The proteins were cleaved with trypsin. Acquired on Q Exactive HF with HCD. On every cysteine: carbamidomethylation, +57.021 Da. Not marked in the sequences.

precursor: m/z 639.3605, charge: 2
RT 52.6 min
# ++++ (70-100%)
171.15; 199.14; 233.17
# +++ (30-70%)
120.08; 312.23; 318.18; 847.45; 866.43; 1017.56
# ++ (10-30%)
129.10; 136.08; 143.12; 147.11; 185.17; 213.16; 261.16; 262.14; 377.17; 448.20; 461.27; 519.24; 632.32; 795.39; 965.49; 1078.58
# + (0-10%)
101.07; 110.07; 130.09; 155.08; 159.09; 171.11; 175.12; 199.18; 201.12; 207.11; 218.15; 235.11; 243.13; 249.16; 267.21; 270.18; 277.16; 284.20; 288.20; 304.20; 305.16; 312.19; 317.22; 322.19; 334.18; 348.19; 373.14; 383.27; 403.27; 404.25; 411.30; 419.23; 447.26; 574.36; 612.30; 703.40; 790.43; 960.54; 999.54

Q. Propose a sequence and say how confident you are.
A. FIGIGSELGSVAK
Probability correct: 0.99

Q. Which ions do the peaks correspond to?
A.
ion	m/z
y(1)	147.11
y(2)	218.15
y(3)	317.22
y(4)	404.25
y(5)	461.27
y(6)	574.36
y(7)	703.40
y(8)	790.43
y(9)	847.45
y(10)	960.54
y(11)	1017.56
b(2)	261.16
b(3)	318.18
y(1)-18	129.10
y(1)-17	130.09
y(2)-17	201.12
y(11)-18	999.54
a(2)	233.17
IGI internal	284.20
imm. F	120.08

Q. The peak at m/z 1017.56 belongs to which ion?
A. For m/z 1017.56, the assignment is y(11): the last 11 residues (GIGSELGSVAK), charge 1+.

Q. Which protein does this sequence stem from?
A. Aflatoxin biosynthesis ketoreductase nor-1 (BJF96_g191, A0A2J8D3Z2), residues 139 to 151.

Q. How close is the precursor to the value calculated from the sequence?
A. Computed m/z 639.3586, giving +2.9 ppm error.

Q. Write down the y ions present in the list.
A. y1, y2, y3, y4, y5, y6, y7, y8, y9, y10 and y11.